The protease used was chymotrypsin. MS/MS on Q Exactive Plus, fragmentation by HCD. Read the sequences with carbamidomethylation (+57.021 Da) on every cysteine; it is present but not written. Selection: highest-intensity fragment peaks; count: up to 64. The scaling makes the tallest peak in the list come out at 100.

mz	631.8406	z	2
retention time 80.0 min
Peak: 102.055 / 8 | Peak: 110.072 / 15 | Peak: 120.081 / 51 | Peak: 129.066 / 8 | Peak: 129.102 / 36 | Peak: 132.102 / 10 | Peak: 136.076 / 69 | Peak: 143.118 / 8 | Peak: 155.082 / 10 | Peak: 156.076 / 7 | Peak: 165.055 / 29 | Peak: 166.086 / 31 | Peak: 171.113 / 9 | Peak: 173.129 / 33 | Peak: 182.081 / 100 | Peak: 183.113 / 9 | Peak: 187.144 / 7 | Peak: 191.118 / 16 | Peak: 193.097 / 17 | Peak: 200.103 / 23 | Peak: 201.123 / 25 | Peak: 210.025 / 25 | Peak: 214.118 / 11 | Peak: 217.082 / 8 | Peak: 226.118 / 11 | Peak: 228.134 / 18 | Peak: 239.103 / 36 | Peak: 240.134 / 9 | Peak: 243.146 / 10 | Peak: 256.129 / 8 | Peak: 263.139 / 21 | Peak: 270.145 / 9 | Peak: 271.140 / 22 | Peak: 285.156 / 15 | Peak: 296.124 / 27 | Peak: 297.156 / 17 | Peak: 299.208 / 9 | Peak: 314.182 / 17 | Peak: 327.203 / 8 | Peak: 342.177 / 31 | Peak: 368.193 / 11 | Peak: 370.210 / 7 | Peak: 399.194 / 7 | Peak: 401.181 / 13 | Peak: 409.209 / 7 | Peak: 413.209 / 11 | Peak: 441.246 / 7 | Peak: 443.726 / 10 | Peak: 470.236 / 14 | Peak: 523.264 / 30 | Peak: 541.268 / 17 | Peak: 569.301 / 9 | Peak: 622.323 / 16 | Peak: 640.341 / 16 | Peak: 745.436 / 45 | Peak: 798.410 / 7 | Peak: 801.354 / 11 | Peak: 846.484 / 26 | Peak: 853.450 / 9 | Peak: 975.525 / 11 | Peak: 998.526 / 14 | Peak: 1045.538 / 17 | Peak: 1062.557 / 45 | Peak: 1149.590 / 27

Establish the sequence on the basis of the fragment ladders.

The precursor at m/z 631.8406 with charge 2+ has a neutral mass of 1261.667 Da.

We read the y series from the C-terminus, starting from water plus a proton (19.018):
y1 166.086: +147.068 = F
y(n) 745.436: +579.350 = an unassigned stretch
y(n) 846.484: +101.048 = T
y(n) 975.525: +129.041 = E
y(n) 1062.557: +87.032 = S
y(n) 1149.590: +87.033 = S
Step from the final y ion to the whole peptide (MH+): 113.08 = L/I

From a start of one proton (1.007), the b ions read from the N-terminal end:
b2 201.123: +200.116 = tentatively L/I + S, or T + V, order unknown
b(n) 998.526: +797.403 = an unassigned stretch
Whole peptide (MH+, less water) minus the last b ion: 246.14 = tentatively F + V, order unknown

The complement of y 745.436 lies 480.28 from b 998.526: an unassigned stretch
The complement of y 166.086 lies 99.07 from b 998.526: V

Partial sequence: LSSET[480.28]VF. L stands for leucine or isoleucine, which have the same mass.

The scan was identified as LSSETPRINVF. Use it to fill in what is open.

- PRIN: calculated 480.281, observed 480.28
Whole peptide: calculated 1261.667 Da, measured 1261.667.

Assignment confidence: confident
Marked peaks: 102.055 is imm. E, 120.081 is imm. F, 166.086 is y1, 173.129 is a2, 183.113 is b2-H2O, 201.123 is b2, 270.145 is b3-H2O, 327.203 is internal-INV, 745.436 is y6, 846.484 is y7, 975.525 is y8, 998.526 is b9, 1045.538 is y9-NH3, 1062.557 is y9, 1149.590 is y10